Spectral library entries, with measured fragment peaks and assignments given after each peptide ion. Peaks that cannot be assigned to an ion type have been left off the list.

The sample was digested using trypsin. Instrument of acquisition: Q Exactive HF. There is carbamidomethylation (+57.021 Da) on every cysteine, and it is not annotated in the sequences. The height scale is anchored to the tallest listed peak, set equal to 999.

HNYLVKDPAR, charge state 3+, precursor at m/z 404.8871
<pre>
343.209=999 "y3"
86.097=719 "Imm-L/I"
110.072=529 "Imm-H"
175.119=499 "y1"
84.082=160 "Imm-K-NH3"
528.258=144 "b4"
586.334=131 "y5"
252.107=124 "b2"
391.196=119 "NYL internal"
415.174=110 "b3"
</pre>
Probability: 0.99

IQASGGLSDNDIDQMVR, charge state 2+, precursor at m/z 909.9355
<pre>
1577.712=999 "y15"
1192.518=920 "y10"
242.150=896 "b2"
1506.687=641 "y14"
1419.654=625 "y13"
990.463=620 "y8"
761.396=367 "y6"
533.282=334 "y4"
313.189=236 "b3"
175.119=225 "y1"
</pre>
Probability: 0.99